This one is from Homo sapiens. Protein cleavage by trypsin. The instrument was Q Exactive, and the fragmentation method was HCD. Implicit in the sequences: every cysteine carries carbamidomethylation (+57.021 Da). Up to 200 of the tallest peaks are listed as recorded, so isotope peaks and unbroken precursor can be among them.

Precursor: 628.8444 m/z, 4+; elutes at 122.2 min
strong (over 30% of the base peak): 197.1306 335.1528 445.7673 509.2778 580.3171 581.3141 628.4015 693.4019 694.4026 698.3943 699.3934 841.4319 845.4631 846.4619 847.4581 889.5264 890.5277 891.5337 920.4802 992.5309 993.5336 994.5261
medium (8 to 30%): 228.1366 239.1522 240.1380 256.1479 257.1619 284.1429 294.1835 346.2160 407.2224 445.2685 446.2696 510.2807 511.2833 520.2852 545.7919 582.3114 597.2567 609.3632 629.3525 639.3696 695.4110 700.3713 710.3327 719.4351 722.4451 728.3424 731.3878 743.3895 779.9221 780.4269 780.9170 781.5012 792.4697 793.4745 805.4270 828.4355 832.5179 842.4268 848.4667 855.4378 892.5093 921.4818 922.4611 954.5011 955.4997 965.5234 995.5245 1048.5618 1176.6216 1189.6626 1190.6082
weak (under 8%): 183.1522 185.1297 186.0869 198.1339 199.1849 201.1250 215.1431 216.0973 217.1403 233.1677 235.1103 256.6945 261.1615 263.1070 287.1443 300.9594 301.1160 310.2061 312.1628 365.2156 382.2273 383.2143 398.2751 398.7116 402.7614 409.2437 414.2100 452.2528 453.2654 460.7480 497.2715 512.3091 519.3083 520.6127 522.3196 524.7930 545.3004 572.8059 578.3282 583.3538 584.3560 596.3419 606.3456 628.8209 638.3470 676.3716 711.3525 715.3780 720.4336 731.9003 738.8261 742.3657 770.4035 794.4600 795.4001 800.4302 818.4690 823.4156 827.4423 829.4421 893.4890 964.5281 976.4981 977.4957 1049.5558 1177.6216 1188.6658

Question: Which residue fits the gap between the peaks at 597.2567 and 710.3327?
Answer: The separation is 113.0760, consistent with leucine or isoleucine (L/I) at residue mass 113.0841.

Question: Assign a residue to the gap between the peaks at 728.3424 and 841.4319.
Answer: It works out to 113.0895, which fits leucine or isoleucine (L/I) (residue mass 113.0841).

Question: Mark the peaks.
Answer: y2 (335.1528), y4 (597.2567), y5 (710.3327), y6 (823.4156), y7 (920.4802), y7^2 (460.7480), y8 (1048.5618), y8^2 (524.7930), y9 (1176.6216), y10^2 (638.3470), y11^2 (731.3878), y12^2 (779.9221), y12^3 (520.2852), b7 (728.3424), b8 (841.4319), b9 (954.5011), b15^2 (845.4631), b17^3 (639.3696), y13-18^2 (827.4423), b16-17^2 (893.4890), y12^2 iso1 (780.4269), y7 iso1 (921.4818), b9 iso1 (955.4997), y8 iso1 (1049.5558), y9 iso1 (1177.6216)

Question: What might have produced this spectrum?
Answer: VGEGTHFLIPWVQKPIIFDCR [0.99]

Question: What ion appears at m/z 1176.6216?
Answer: m/z 1176.6216 represents y9, namely the last 9 residues (QKPIIFDCR), charge 1+.

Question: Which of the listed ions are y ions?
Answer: y2, y4, y5, y6, y7, y8, y9, y10, y11 and y12.

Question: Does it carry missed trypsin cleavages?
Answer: The peptide contains none.